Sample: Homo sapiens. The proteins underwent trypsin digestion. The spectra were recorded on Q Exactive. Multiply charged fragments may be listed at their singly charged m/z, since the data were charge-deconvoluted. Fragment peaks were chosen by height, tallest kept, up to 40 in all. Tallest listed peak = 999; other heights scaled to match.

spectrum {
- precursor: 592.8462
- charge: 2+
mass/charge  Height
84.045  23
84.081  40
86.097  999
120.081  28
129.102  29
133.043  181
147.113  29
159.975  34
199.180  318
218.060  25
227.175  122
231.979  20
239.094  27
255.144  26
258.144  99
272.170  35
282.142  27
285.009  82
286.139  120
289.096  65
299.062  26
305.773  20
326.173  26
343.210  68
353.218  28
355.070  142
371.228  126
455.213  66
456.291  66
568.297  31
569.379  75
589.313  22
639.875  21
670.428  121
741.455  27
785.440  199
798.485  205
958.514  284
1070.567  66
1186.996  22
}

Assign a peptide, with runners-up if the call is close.
LLC[+57.0215]GATLIAPR (99%)

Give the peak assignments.
y2 (272.170), y3 (343.210), y4 (456.291), y5 (569.379), y6 (670.428), y7 (741.455), y7++ (371.228), y8 (798.485), y9 (958.514), b2 (227.175), y2-NH3 (255.144), a2 (199.180), int C[+57.0215]G (218.060), int C[+57.0215]GA (289.096), imm(L/I) (86.097), imm(C(cam)) (133.043)

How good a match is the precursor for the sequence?
With a calculated m/z of 592.8446, the error comes to +2.6 ppm.

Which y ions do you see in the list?
y2, y3, y4, y5, y6, y7, y8 and y9.